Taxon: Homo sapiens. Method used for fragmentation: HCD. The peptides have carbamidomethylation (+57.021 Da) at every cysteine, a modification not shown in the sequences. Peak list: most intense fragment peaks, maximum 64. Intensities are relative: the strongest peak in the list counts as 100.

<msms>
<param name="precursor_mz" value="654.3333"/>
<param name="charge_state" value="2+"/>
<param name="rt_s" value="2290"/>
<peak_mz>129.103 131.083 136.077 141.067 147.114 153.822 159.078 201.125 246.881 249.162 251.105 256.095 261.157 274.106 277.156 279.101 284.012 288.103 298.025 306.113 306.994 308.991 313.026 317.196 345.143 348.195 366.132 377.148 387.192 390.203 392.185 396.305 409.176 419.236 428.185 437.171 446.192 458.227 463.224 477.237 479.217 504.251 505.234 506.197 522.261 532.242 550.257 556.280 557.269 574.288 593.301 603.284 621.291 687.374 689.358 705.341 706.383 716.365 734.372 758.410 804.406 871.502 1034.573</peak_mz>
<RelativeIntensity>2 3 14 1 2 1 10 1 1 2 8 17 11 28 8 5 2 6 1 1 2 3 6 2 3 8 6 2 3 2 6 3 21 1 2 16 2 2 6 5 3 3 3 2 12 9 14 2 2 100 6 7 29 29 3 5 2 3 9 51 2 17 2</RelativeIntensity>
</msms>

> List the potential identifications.
ASDYLAIPSENK
Confidence in the match: firm

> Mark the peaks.
- 574.288: y5
- 758.410: y7
- 621.291: b6
- 687.374: y6
- 274.106: b3
- 409.176: a4
- 871.502: y8
- 256.095: b3-18
- 437.171: b4
- 550.257: b5
- 136.077: imm. Y
- 522.261: a5
- 261.157: y2
- 159.078: b2
- 734.372: b7
- 532.242: b5-18
- 348.195: int(YLA)
- 277.156: int(YL)
- 251.105: int(DY-28)
- 603.284: b6-18
- 366.132: int(SDY)
- 463.224: int(DYLA)
- 392.185: int(DYL)
- 593.301: a6
- 279.101: int(DY)
- 477.237: y4
- 131.083: a2
- 479.217: int(SDYL)
- 716.365: b7-18
- 556.280: y5-18
- 390.203: y3
- 1034.573: y9
- 249.162: int(YL-28)
- 706.383: a7
- 428.185: int(PSEN)
- 557.269: y5-17
- 129.103: y1-18
- 147.114: y1
- 141.067: b2-18

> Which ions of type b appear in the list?
b2, b3, b4, b5, b6 and b7.

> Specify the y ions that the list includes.
y1, y2, y3, y4, y5, y6, y7, y8 and y9.

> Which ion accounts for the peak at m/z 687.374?
m/z 687.374 is assigned as y6, that is, the last 6 residues (IPSENK), charge 1+.